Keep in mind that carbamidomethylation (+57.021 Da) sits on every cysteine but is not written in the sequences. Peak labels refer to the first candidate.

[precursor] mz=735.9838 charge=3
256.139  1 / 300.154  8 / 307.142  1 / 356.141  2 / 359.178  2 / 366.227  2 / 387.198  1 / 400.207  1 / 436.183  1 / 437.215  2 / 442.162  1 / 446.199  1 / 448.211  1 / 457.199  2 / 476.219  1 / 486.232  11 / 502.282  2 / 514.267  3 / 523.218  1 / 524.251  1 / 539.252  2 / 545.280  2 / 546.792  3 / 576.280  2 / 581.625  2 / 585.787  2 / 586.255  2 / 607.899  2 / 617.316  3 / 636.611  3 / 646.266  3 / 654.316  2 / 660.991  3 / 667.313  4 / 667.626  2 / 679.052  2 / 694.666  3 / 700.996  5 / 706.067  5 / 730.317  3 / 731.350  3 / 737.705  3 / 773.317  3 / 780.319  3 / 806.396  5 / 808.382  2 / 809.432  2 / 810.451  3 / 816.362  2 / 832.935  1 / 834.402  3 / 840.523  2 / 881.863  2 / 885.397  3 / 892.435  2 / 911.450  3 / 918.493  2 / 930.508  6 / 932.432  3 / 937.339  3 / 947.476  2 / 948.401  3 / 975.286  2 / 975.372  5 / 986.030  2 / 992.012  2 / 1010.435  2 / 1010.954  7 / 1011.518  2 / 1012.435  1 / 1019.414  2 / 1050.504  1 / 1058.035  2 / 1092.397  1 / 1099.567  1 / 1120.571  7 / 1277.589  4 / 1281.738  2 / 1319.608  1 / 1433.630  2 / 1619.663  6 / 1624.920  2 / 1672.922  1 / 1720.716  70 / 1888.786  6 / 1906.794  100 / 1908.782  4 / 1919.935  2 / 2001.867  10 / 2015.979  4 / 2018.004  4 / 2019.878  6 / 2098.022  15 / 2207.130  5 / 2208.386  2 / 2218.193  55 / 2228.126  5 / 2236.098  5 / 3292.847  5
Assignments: 307.142 y2; 436.183 y3; 523.218 y4; 773.317 y6; 975.372 y8; 1619.663 y13; 1720.716 y14; 1906.794 y15; 2019.878 y16; 1010.435 y16++; 300.154 b3; 486.232 b4; 1433.630 b12; 1888.786 y15-H2O; 2001.867 y16-H2O; 730.317 p-NH3+++; 387.198 int. TER
Best hit: DAIWTERPFN[Deamidated]SDSYSECK
Probability correct: 90%
Calculated monoisotopic mass: 2204.9321 Da
Cleavages seen: 9 of 17
Protein: Target of Nesh-SH3 (ABI3BP, Q7Z7G0)
Residues: 939-956
Taxon: Homo sapiens
Neutral mass: 2204.930 Da
Residues the ladder does not order: D1-A2, E6-N10, S11-D12, S13-Y14, C17-K18

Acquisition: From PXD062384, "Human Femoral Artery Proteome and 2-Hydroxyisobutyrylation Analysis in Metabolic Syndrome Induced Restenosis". Sampled organism(s): Homo sapiens. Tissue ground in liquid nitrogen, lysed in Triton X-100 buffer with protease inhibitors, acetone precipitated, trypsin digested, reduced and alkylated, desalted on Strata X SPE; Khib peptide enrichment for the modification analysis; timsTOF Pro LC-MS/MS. The protein sample was treated with trypsin for digestion. Spectra were acquired on timsTOF Pro. The software merged each recognised isotope cluster into one peak at charge 1.